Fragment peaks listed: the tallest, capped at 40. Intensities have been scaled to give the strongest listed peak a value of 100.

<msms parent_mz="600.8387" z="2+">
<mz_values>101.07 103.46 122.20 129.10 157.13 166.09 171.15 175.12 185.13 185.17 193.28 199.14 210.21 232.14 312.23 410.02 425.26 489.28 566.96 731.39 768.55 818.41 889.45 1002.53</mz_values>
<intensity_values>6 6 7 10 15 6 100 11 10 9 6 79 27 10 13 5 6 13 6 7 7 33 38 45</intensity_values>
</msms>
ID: VVLASNQSGIGR
Match probability: 0.50
Other candidates: VVIASNQSGIGR (confidence 0.50)
Peak identities for the first candidate: 101.07 [imm Q], 157.13 [internal LA-CO], 171.15 [a2], 175.12 [y1], 185.13 [internal LA], 199.14 [b2], 232.14 [y2], 312.23 [b3], 489.28 [y5], 731.39 [y7], 818.41 [y8], 889.45 [y9], 1002.53 [y10]

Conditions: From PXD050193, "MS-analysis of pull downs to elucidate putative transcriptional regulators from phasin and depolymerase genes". The material is from Cupriavidus necator H16. Conditions of this sample: strain: Re2058/pCB113 (derived from H16); material: promoter pull-down eluate from crude protein extract; medium: mineral salts medium with canola oil and urea; treatment: promoter DNA pull-down. Enzyme used for proteolysis: trypsin. The peptides were measured on Q Exactive HF. Processing: isotope clusters collapsed and converted to charge 1; other peaks left as measured.